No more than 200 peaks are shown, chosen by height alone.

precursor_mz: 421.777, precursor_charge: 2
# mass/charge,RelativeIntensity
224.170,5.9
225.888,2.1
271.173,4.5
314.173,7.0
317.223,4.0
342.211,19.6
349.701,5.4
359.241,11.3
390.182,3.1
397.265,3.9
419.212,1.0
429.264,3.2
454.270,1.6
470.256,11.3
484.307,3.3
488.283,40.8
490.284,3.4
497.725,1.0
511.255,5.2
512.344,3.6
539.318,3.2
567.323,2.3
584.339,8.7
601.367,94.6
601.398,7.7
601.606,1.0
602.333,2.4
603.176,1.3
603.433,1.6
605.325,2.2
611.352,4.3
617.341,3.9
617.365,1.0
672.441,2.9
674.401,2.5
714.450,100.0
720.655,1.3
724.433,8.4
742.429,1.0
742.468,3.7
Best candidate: KLIEALR (prob. 99%)
Mods: none
Share of listed intensity explained: 72%
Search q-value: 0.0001
From protein: Bifunctional protein PutA (BruAb2_0509, Q578K6)
Organism: Brucella abortus
Order not fixed by the main ion series: A5-R7
Fragment ions: 271.173 -> y_2-NH3, 314.173 -> internal-IEA, 342.211 -> y_3-NH3, 359.241 -> y_3, 488.283 -> y_4, 584.339 -> y_5-NH3, 601.367 -> y_5, 714.450 -> y_6

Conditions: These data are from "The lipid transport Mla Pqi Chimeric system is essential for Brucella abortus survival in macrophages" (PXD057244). The analysed material came from Brucella abortus. Sample details: material: cell lysate; extract: Strep-tag affinity pull-down of MpcA (MagStrep XT beads). Digestion was done with trypsin. The measurements were made on timsTOF Pro.